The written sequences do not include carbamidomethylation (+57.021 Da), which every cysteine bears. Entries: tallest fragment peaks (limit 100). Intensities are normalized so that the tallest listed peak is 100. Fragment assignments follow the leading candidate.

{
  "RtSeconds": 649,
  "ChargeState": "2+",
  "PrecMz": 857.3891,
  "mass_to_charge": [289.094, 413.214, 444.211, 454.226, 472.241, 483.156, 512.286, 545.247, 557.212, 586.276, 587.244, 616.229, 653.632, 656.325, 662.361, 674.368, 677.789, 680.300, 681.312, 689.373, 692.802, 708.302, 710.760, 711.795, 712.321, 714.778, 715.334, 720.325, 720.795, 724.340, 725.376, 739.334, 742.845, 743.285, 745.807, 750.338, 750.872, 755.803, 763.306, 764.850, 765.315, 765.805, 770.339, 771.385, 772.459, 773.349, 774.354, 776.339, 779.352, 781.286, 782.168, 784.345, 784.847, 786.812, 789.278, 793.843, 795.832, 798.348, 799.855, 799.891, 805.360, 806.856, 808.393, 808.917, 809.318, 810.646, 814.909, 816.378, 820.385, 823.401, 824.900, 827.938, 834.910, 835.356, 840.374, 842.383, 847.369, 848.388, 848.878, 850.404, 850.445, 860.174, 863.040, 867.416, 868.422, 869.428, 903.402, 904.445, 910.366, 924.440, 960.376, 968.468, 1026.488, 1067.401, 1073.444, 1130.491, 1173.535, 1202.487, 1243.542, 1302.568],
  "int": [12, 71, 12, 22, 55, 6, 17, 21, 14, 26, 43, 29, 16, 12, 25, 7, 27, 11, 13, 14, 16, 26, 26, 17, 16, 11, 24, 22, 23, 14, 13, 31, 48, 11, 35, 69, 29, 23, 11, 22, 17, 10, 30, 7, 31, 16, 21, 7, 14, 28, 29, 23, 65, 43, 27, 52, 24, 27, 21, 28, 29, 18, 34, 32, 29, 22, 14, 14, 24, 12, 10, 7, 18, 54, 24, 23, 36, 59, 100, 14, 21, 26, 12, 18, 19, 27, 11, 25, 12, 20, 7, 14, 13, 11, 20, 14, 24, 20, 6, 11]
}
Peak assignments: y3 +HEK 413.214; y4 +V 512.286; y7 +PEE 867.416; y8 +T 968.468; y12^2 750.338; b4 472.241; b5 +N 586.276; b7 +CT 847.369; b9 +PE 1073.444; b10 +E 1202.487; b13^2 +VHE 784.345; y7-17 850.404; y11-17^2 677.789; b4-18 454.226; precursor-18^2 848.388; precursor-17^2 848.878; y7 isotope 868.422
Assignment: VDKENCTPEEVHEK
Estimated confidence: 99%
Other contenders: none close
Bond coverage: 9 of 13 | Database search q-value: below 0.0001 | Precursor neutral mass: 1712.764 Da | Residues the ladder does not order: V1-D2, K3-E4, P8-E9, H12-E13

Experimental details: The sample originates from Flavobacterium sp. F52. Recorded for this sample: strain: DSM2064 (UW101); material: whole cells; medium: minimal A medium with glucose. The proteins underwent trypsin digestion. The measurements were made on Orbitrap Fusion.